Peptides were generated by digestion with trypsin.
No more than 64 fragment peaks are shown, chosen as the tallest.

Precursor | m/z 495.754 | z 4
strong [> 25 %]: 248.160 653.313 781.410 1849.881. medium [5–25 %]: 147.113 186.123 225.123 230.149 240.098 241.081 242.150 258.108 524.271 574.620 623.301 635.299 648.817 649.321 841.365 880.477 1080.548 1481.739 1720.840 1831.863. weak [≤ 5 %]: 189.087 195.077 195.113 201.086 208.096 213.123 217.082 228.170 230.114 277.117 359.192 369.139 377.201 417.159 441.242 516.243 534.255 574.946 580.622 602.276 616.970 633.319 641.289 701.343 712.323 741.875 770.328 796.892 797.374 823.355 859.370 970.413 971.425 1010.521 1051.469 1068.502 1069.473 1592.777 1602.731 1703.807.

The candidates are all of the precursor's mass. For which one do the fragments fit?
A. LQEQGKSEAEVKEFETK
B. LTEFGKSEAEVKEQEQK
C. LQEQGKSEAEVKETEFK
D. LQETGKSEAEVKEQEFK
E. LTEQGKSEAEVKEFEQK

A, that is, LQEQGKSEAEVKEFETK. Compare the matched b and y ions: 11 for A, 1 for B, 9 for C, 2 for D and 1 for E.

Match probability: 99%
Matched peaks: {"y1": 147.11, "int(GK)": 186.12, "int(SE-CO)": 189.09, "int(EA)": 201.09, "int(SE)": 217.08, "b2-NH3": 225.12, "int(VK)": 228.17, "int(QE-CO)": 230.11, "y2-H2O": 230.15, "int(QE-H2O)": 240.10, "b2": 242.15, "y2": 248.16, "int(QE)": 258.11, "int(EF)": 277.12, "y3-H2O": 359.19, "y3": 377.20, "int(SEAE)": 417.16, "y4": 524.27, "int(KEFE)": 534.26, "y5-H2O": 635.30, "y11++": 648.82, "y5": 653.31, "y6": 781.41, "y14-NH3++": 796.89, "y7": 880.48, "y9": 1080.55, "y13": 1481.74, "y14-NH3": 1592.78, "y15-H2O": 1720.84, "y16-NH3": 1849.88}